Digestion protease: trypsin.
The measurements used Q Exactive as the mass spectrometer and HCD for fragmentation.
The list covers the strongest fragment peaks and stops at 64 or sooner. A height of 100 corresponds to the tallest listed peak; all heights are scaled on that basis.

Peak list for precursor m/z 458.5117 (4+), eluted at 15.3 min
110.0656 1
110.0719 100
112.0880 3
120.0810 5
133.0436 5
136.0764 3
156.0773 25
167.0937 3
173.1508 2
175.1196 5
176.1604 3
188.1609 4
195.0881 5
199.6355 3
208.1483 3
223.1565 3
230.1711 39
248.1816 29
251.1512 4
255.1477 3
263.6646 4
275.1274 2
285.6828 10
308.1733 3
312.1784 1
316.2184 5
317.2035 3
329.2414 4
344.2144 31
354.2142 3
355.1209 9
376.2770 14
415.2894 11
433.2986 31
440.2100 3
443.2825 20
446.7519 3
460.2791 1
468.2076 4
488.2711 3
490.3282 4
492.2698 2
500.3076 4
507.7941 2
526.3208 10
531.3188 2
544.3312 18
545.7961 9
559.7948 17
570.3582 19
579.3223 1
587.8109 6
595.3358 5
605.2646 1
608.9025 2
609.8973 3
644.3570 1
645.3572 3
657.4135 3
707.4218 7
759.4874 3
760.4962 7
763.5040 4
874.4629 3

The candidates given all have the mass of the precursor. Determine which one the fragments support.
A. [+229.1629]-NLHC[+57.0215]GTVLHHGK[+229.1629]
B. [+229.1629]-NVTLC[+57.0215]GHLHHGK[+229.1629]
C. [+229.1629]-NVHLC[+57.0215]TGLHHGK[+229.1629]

Candidate B, [+229.1629]-NVTLC[+57.0215]GHLHHGK[+229.1629]. The matched b and y ions number 8 for A, 14 for B and 8 for C.

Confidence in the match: very high, 99%
Annotated peaks: 110.0719 Imm-H, 133.0436 Imm-C(cam), 167.0937 int GH-CO, 195.0881 int GH, 223.1565 int HL-CO, 230.1711 cleaved tag, 251.1512 int HL, 275.1274 int HH, 285.6828 y3++, 308.1733 int GHL, 316.2184 a1+, 344.2144 b1+, 354.2142 y4++, 355.1209 int C[+57.0215]GH, 376.2770 y1+, 415.2894 a2+, 433.2986 y2+, 443.2825 b2+, 468.2076 int LC[+57.0215]GH, 507.7941 y7++, 526.3208 b3-H2O+, 544.3312 b3+, 570.3582 y3+, 587.8109 y8++, 644.3570 y9++, 657.4135 b4+, 707.4218 y4+, 874.4629 b6+